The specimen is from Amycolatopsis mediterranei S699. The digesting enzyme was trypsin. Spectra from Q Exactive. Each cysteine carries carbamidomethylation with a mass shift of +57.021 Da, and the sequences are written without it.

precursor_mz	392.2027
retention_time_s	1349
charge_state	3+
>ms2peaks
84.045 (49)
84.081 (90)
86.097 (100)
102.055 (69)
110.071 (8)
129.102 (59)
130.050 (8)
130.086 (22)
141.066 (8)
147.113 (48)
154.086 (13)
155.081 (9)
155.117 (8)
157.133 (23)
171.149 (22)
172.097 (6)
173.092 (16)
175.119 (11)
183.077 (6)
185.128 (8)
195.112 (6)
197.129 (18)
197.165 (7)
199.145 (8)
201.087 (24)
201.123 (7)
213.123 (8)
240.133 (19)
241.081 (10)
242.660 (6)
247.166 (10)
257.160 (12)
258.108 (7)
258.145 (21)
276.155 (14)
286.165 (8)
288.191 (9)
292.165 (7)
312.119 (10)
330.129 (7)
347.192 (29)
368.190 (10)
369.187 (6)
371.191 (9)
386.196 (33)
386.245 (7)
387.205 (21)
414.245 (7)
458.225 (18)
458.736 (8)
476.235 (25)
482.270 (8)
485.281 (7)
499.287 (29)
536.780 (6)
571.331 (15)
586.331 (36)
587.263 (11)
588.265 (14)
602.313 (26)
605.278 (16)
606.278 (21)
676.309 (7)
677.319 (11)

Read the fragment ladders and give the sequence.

Charge 3+ and m/z 392.2027 put the neutral mass of the precursor at 1173.586 Da.

In the y series, reading runs from the C-terminus and begins at water plus a proton (19.018):
y1 147.113: +128.095 = K
y2 276.155: +129.042 = E
y3 347.192: +71.037 = A
y4 476.235: +129.043 = E
y5 605.278: +129.043 = E
y6 676.309: +71.031 = A
Taking the last y ion from MH+ leaves 498.28 = residues not identified by this step

In the b series, reading runs from the N-terminus and begins at a proton (1.007):
b2 257.160: +256.153 = possibly K + Q (order not shown)
b4 499.287: +242.127 = possibly E + L/I, or K + N (order not shown)

So far the sequence reads (256.153 Da)(242.127 Da)AEEAEK, with masses in place of the unread parts.

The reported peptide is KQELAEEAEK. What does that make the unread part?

KQ accounts for the 256.153 gap (calc. 256.154).
EL accounts for the 242.127 gap (calc. 242.127).
Whole peptide: calculated 1173.588 Da, measured 1173.586.

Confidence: high
Interpreted peaks:
- y1 +K, 147.113
- y2 +E, 276.155
- y3 +A, 347.192
- y4 +E, 476.235
- y5 +E, 605.278
- y6 +A, 676.309
- b2 +KQ, 257.160
- b4 +EL, 499.287
- y1-H2O, 129.102
- y1-NH3, 130.086
- y2-H2O, 258.145
- y4-H2O, 458.225
- y5-H2O, 587.263
- b2-NH3, 240.133
- b3-H2O, 368.190
- internal AEE-H2O, 312.119
- internal AEE, 330.129
- internal QEL, 371.191
- E-H2O immonium, 84.045
- K-NH3 immonium, 84.081
- L/I immonium, 86.097
- E immonium, 102.055